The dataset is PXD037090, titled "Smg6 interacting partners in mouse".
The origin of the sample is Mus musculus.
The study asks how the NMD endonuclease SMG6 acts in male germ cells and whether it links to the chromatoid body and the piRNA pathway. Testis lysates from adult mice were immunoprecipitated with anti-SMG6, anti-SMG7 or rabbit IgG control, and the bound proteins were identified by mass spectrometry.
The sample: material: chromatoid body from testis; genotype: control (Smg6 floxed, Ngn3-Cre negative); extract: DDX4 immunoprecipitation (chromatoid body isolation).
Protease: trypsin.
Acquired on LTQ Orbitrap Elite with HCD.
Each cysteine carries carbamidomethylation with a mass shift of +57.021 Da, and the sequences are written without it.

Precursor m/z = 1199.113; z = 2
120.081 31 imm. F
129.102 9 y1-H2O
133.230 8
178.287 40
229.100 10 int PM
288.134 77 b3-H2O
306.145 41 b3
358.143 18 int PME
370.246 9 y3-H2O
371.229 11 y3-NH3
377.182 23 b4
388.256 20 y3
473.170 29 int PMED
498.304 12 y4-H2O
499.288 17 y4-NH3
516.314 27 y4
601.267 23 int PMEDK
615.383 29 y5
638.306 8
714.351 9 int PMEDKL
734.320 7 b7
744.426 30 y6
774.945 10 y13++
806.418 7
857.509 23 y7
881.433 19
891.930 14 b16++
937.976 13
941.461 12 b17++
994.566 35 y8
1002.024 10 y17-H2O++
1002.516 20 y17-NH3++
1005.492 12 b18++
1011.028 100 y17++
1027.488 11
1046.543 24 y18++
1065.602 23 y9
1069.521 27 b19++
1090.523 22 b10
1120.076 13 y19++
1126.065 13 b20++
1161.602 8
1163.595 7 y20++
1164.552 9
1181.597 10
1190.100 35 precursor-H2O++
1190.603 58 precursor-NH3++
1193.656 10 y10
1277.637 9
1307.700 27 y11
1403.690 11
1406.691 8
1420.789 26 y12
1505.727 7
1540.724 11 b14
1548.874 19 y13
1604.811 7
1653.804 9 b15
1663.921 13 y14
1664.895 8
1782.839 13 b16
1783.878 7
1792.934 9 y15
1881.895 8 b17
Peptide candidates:
#1 ASFAPMEDKLNQAHLEVQQLK [99%]
Elemental formula: C105H169N29O33S
Calculated mass: 2396.2158 Da
Intensity explained: 84%
Bonds covered: 19 of 20
Observed mass: 2396.211 Da
Residues whose order the peaks leave open: P5-M6